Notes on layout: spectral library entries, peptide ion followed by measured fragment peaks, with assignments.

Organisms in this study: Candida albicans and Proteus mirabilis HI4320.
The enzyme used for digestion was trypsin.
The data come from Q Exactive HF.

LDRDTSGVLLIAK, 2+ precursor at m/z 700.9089
| 120.081 | 54.3 |;
| 129.103 | 86.3 | y1-H2O;
| 130.086 | 62.1 | y1-NH3;
| 133.779 | 28.9 |;
| 136.076 | 63.0 |;
| 147.113 | 100.0 | y1;
| 159.092 | 28.3 |;
| 175.119 | 83.0 |;
| 199.181 | 32.7 |;
| 200.138 | 32.7 | y2-H2O;
| 201.124 | 77.9 | a2;
| 218.150 | 77.9 | y2;
| 218.691 | 22.4 |;
| 219.131 | 25.4 |;
| 226.119 | 35.2 |;
| 227.171 | 31.0 |;
| 229.118 | 44.1 | b2;
| 235.845 | 23.2 |;
| 302.833 | 28.4 |;
| 343.199 | 60.7 |;
| 351.202 | 30.7 |;
| 570.973 | 26.6 |;
| 618.298 | 31.1 |;
| 657.409 | 30.7 |;
| 752.436 | 41.0 |;
| 844.414 | 78.3 | b8;
| 957.497 | 75.7 | b9;
| 1070.583 | 62.2 | b10;
| 1155.666 | 37.5 | y11-NH3
Estimated confidence: confident